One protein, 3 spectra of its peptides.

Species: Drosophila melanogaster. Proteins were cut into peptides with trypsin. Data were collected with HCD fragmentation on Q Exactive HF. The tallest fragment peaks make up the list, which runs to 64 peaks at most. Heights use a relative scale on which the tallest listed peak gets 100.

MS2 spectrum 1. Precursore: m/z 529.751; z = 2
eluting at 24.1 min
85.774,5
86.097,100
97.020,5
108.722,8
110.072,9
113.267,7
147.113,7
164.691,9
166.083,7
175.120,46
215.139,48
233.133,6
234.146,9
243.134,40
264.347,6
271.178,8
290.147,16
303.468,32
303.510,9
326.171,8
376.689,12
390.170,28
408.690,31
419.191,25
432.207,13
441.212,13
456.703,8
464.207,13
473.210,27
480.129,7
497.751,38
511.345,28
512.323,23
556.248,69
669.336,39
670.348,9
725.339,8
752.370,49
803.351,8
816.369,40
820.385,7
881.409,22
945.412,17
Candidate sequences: {"IEM[+15.9949]LHEDR": "99%"}
Peak identities: y1 = 175.120, y2 = 290.147, y3 = 419.191, y4 = 556.248, y5 = 669.336, y6 = 816.369, y6^2 = 408.690, y7 = 945.412, y7^2 = 473.210, b2 = 243.134, b3 = 390.170, y6-64 = 752.370, y6-64^2 = 376.689, y7-64 = 881.409, y7-64^2 = 441.212, y7-18^2 = 464.207, b3-64 = 326.171, b7-64 = 820.385, a2 = 215.139, p-64^2 = 497.751, immonium L/I = 86.097, immonium H = 110.072

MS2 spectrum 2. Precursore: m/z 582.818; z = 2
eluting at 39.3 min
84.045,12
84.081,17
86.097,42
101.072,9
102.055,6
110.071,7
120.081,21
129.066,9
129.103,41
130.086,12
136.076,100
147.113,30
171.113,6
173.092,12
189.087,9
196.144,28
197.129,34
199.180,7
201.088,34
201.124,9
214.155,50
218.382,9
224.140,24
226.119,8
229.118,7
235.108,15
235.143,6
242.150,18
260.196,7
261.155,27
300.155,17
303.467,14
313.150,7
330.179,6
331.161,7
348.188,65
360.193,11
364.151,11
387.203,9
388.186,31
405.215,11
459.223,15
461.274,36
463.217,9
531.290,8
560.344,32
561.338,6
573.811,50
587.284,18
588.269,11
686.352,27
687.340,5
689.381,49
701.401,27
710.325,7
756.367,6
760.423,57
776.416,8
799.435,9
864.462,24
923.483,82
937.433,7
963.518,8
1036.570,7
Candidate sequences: {"QLYAEVISNK": "99%"}
Peak identities: y1 = 147.113, y2 = 261.155, y3 = 348.188, y4 = 461.274, y5 = 560.344, y6 = 689.381, y7 = 760.423, y8 = 923.483, y9 = 1036.570, b2 = 242.150, b3 = 405.215, y1-18 = 129.103, y1-17 = 130.086, y3-18 = 330.179, y3-17 = 331.161, b2-18 = 224.140, b3-18 = 387.203, b3-17 = 388.186, b4-17 = 459.223, b5-18 = 587.284, b5-17 = 588.269, b6-18 = 686.352, b6-17 = 687.340, b7-18 = 799.435, a1 = 101.072, a2 = 214.155, p-18^2 = 573.811, int(IS) = 201.124, int(EV) = 229.118, int(YA) = 235.108, int(YAE) = 364.151, immonium E-18 = 84.045, immonium K-17 = 84.081, immonium L/I = 86.097, immonium E = 102.055, immonium Y = 136.076
Probable co-eluting peptide: AEVYGIEQVR (2+, m/z 582.31): b2 = 201.088, b3 = 300.155, b4 = 463.217, y4 = 531.290, y7 = 864.462

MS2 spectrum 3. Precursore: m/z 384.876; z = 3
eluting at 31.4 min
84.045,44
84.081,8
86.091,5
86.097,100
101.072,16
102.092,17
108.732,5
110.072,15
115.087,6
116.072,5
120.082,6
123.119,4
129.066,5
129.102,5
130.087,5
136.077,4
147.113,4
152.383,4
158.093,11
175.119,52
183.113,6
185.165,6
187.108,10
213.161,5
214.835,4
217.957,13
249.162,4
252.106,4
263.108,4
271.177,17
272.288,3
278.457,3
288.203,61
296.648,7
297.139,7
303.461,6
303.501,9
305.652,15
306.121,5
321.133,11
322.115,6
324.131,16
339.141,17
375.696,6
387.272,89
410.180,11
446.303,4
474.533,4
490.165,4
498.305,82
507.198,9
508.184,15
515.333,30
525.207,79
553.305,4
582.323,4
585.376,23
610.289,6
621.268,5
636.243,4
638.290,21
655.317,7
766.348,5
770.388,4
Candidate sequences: {"SNHADLQVLR": "99%"}
Peak identities: y1 = 175.119, y2 = 288.203, y3 = 387.272, y4 = 515.333, b3 = 339.141, b4 = 410.180, b5 = 525.207, b5^2 = 263.108, b6 = 638.290, b7 = 766.348, y1-17 = 158.093, y2-17 = 271.177, y4-17 = 498.305, b3-18 = 321.133, b3-17 = 322.115, b5-18 = 507.198, b5-17 = 508.184, b6-17 = 621.268, int(VL-28) = 185.165, int(VL) = 213.161, int(HAD) = 324.131, immonium Q-17 = 84.045, immonium L/I = 86.097, immonium Q = 101.072, immonium H = 110.072

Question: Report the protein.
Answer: 26S proteasome non-ATPase regulatory subunit 1 (Rpn2, Q9V3P6).

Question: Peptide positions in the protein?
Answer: IEMLHEDR (46-53), SNHADLQVLR (360-369), QLYAEVISNK (727-736).

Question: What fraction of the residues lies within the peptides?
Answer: covered=28; length=1020 residues; coverage=3%